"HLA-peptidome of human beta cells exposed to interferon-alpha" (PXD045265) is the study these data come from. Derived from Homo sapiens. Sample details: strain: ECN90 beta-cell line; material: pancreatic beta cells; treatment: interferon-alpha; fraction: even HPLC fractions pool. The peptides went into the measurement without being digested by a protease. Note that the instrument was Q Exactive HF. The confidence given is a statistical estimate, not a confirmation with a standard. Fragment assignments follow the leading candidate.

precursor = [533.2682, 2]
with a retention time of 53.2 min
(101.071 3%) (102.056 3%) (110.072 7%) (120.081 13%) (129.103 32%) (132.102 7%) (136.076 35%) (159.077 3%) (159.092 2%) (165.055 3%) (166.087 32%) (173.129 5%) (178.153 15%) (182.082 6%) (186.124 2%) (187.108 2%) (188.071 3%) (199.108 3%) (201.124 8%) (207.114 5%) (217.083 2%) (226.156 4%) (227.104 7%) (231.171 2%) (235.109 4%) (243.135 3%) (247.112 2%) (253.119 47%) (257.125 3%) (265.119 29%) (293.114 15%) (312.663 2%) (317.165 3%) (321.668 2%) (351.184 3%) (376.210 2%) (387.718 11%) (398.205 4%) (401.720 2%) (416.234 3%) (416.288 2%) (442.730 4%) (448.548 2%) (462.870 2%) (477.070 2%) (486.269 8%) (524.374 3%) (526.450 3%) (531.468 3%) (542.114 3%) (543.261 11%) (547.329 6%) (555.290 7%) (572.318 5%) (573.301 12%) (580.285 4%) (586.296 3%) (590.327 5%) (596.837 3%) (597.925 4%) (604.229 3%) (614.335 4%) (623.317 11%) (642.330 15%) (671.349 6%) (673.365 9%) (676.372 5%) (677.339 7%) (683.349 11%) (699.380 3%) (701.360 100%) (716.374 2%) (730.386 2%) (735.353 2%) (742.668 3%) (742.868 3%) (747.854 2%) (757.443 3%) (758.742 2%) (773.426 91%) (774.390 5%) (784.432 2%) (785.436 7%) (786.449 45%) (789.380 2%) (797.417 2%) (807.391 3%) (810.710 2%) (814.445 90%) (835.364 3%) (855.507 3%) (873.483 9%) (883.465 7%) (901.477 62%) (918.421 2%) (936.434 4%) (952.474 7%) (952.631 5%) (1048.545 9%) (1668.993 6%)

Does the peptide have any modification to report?
No.

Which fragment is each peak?
ion	m/z
y1 +I	132.102
y2 +V	231.171
y4 +GK	416.288
y5 +M	547.329
y6 +E	676.372
y7 +P	773.426
b2 +YE	293.114
b7	835.364
y8-H2O²⁺	442.730
a2	265.119
internal-MGK	317.165
internal-MGKV	416.234
internal-PEMGK	543.261
internal-PEMGKV	642.330
imm(E)	102.056
imm(Y)	136.076

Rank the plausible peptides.
YEPEMGKVI
Est. probability: 0.99

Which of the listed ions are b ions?
b2 and b7.

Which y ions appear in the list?
y1, y2, y4, y5, y6 and y7.

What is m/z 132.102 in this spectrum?
You are looking at y1 at m/z 132.102, which corresponds to the last residue (I), charge 1+.

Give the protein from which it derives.
Sarcoplasmic/endoplasmic reticulum calcium ATPase 3 (ATP2A3, Q93084), residues 122 to 130.